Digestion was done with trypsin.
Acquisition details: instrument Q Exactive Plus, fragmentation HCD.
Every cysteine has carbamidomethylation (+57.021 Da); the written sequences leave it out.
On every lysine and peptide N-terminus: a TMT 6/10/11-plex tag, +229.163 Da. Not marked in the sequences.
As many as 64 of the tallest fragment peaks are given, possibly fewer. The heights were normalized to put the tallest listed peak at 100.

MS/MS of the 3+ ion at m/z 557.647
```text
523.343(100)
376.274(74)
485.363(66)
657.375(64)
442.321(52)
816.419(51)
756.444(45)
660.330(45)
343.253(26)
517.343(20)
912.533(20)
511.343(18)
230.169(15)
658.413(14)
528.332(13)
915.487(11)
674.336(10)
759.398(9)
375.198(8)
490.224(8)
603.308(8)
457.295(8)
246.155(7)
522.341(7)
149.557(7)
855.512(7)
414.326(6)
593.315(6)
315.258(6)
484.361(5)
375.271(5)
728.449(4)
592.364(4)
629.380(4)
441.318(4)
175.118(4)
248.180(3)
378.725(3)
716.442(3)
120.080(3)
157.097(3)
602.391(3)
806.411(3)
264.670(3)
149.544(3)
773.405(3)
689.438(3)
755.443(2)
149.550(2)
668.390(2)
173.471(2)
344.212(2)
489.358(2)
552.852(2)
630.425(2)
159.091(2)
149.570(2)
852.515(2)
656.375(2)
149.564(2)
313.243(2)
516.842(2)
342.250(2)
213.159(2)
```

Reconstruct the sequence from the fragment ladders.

The precursor at m/z 557.647 with charge 3+ has a neutral mass of 1669.919 Da.

Here is the y series, read from the C-terminus and starting from water plus a proton (19.018):
y1 175.118: +156.100 = R
y2 246.155: +71.037 = A
y3 375.198: +129.043 = E
y4 490.224: +115.026 = D
y5 603.308: +113.084 = L/I
y6 660.330: +57.022 = G
y7 759.398: +99.068 = V
y8 816.419: +57.021 = G
y9 915.487: +99.068 = V
Remainder from the last y ion to MH+: 755.44 = an unresolved gap

b series | from N-terminus | start H+ (1.007):
b1 344.212: +343.205 = N with the terminal +229.16
b2 457.295: +113.083 = L/I
b3 528.332: +71.037 = A
b4 657.375: +129.043 = E
b5 756.444: +99.069 = V
b6 855.512: +99.068 = V
b7 912.533: +57.021 = G

The assignment is NLAEVVGVGLDEAR, and calculation gives its mass as 1669.920 Da. Telling L from I takes more than these masses.

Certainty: 99%
Assigned peaks:
657.375	b4
816.419	y8
756.444	b5
660.330	y6
912.533	b7
230.169	whole tag
528.332	b3
915.487	y9
759.398	y7
375.198	y3
490.224	y4
603.308	y5
457.295	b2
246.155	y2
855.512	b6
728.449	a5
629.380	a4
175.118	y1
344.212	b1